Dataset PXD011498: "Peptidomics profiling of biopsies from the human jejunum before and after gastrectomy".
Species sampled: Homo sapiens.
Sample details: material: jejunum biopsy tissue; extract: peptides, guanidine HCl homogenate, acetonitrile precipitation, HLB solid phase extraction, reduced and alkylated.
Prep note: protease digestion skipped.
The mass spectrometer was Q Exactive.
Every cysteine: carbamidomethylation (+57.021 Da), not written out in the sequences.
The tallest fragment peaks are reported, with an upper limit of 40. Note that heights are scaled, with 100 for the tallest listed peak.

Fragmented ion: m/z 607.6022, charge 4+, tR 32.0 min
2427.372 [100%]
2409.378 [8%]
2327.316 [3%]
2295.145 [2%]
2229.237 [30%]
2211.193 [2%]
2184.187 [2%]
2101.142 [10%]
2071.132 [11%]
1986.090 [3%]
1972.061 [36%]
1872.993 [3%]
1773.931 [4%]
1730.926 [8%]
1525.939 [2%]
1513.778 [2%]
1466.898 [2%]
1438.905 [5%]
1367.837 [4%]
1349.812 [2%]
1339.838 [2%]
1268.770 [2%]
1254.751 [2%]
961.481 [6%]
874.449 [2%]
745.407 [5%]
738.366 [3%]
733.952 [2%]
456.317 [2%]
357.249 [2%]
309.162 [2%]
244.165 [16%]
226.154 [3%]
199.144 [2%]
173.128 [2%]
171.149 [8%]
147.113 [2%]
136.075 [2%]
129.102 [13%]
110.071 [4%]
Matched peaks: 129.102: y_1-H2O; 147.113: y_1; 171.149: a_2; 199.144: b_2; 226.154: y_2-H2O; 244.165: y_2; 357.249: y_3; 456.317: y_4; 733.952: b_13++; 745.407: y_7; 874.449: y_8; 961.481: y_9; 1254.751: b_11; 1339.838: a_12; 1349.812: b_12-H2O; 1367.837: b_12; 1438.905: a_13; 1466.898: b_13; 1730.926: y_16; 1972.061: b_18; 2071.132: b_19; 2101.142: y_19; 2229.237: y_20; 2427.372: prec
Suggested sequence: VVKKIETRDGKLVSESSDVLPK, probability 99%
Mods: none
Monoisotopic mass: 2426.3744 Da
Precursor mass error: +2.2 ppm
Matched intensity: 86%
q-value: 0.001
Protein: Keratin, type II cytoskeletal 8 (KRT8, P05787)
Position in protein: 462-483
Order not shown by the fragments: K4-E6, T7-K11, S16-D18